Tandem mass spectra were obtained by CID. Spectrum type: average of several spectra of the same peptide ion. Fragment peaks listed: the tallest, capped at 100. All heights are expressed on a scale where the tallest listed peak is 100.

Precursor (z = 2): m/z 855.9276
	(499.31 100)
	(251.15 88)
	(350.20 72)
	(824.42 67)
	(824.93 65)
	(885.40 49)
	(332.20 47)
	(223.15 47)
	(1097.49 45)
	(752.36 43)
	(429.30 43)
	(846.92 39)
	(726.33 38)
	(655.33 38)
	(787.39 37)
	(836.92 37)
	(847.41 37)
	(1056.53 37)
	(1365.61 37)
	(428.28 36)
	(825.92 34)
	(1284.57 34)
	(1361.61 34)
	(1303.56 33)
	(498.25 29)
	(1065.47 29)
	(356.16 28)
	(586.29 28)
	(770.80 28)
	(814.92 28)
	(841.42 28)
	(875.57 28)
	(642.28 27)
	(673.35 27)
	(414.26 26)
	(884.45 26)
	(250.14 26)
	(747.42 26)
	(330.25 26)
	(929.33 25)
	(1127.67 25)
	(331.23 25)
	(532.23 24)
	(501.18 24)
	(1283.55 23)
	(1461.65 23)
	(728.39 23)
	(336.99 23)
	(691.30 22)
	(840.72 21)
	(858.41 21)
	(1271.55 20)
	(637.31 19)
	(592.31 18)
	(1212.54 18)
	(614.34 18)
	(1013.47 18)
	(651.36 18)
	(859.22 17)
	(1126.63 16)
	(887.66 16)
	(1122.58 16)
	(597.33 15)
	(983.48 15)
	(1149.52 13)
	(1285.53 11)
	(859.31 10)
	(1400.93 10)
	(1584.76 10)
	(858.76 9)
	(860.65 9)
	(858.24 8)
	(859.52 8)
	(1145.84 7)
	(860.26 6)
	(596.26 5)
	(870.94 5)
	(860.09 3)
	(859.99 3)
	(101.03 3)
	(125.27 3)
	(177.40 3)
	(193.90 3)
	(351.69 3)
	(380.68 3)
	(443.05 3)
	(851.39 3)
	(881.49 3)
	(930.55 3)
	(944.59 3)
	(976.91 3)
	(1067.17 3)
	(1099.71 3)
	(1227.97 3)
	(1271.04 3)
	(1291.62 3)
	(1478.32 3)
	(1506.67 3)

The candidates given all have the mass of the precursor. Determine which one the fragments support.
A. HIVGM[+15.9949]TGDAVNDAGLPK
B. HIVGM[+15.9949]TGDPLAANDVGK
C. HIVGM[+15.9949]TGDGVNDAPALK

C

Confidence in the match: very strong
Peak annotations:
223.15 → a2
251.15 → b2
331.23 → y3
332.20 → b3-H2O
350.20 → b3
428.28 → y4
499.31 → y5
597.33 → y6-NH3
614.34 → y6
637.31 → b6-H2O
642.28 → b13++
655.33 → b6
726.33 → b15++
728.39 → y7
787.39 → y16++
846.92 → parent-H2O++
847.41 → parent-NH3++
884.45 → y9
983.48 → b10
1056.53 → y11
1097.49 → b11
1212.54 → b12
1283.55 → b13
1284.57 → b13 iso1
1361.61 → y14